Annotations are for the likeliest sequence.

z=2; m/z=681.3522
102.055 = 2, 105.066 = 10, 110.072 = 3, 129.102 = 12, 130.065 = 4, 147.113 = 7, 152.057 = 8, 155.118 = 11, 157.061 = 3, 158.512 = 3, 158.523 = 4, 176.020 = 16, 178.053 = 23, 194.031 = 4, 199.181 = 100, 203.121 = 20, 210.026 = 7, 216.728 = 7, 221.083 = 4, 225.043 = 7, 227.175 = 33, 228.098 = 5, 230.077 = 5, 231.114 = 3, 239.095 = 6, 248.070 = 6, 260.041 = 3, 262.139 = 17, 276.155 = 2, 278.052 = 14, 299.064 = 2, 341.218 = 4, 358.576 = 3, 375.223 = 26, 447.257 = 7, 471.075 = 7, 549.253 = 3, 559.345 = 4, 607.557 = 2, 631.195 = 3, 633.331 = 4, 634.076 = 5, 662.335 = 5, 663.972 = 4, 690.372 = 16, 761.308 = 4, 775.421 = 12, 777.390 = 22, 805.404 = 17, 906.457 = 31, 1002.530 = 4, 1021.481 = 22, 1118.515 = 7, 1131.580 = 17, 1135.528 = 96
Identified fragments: y1 (147.11), y2 (262.14), y3 (375.22), y5 (559.35), y7 (805.40), y8 (906.46), y9 (1021.48), y10 (1135.53), b2 (227.18), b3 (341.22), y1-H2O (129.10), y10-NH3 (1118.52), a2 (199.18), int. ND (230.08)
Potential peptides: {"LLNDTDMAIIDK": "secure"}
PTMs: none
Calculated monoisotopic mass: 1360.6908 Da
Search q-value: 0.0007
Protein match: Ribose-phosphate pyrophosphokinase (prs, P0A719)
Residues: 183-194
Species: Escherichia coli
Precursor neutral mass: 1360.690 Da

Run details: The sample material stems from Escherichia coli. Experimental condition: strain: chi1488 (minicell-producing); material: minicells (cell poles); extract: anti-GFP pull-down of MS2-GFP-bound RNA, on-bead tryptic digest. The digesting enzyme was trypsin. Tandem mass spectra were obtained on Q Exactive Plus. Peaks come from MaxQuant's processed lists, in which most multiply charged fragments are given as 1+.